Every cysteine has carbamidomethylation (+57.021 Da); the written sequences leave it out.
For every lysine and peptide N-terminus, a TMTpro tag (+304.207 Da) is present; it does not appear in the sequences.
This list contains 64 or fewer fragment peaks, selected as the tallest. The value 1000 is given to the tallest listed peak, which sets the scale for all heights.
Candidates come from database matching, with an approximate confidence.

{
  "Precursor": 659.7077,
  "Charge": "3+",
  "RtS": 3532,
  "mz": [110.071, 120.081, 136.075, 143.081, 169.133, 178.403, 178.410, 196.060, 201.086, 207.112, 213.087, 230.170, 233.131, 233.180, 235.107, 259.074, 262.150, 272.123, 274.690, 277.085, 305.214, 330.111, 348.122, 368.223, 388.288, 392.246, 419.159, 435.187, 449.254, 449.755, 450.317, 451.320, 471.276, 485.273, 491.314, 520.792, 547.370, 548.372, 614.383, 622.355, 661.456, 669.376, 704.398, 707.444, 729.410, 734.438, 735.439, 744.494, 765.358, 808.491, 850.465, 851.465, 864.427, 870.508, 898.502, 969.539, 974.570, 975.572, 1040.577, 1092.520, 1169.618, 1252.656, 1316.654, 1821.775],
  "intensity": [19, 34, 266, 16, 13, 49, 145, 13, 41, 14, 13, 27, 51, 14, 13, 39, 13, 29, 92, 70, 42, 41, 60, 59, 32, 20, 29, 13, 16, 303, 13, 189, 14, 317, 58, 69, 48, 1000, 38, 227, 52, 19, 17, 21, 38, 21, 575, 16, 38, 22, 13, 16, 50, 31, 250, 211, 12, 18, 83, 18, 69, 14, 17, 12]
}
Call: SVMLYAAEM[+15.9949]IPK
Chance of being right: 0.99
Molecular formula: C77[13C]14H151N15[15N]4O24S2
Mass error: +2.1 ppm
Measured neutral mass: 1976.101 Da
Order not shown by the fragments: none
Fragment assignments:
y1+ +K	451.320
y2+ +P	548.372
y2++	274.690
y3+ +I	661.456
y4+ +M[+15.9949]	808.491
b1+ +S	392.246
b2+ +V	491.314
b3+ +M	622.355
b4+ +L	735.439
b5+ +Y	898.502
b6+ +A	969.539
b7+ +A	1040.577
b8+ +E	1169.618
b9+ +M[+15.9949]	1316.654
y4-CH4SO+	744.494
y9-H2O++	669.376
b9-CH4SO+	1252.656
a4+	707.444
a5+	870.508
int AA	143.081
int AE	201.086
int YA-CO	207.112
int YA	235.107
int EM[+15.9949]-H2O	259.074
int AAE	272.123
int EM[+15.9949]	277.085
int AEM[+15.9949]-H2O	330.111
int AEM[+15.9949]	348.122
int AAEM[+15.9949]	419.159
int YAAE	435.187
immonium Y	136.075
intact tag	305.214

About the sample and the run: Species of origin: Homo sapiens. Digestion protease: trypsin. Spectra from Orbitrap Fusion Lumos, fragmentation method HCD.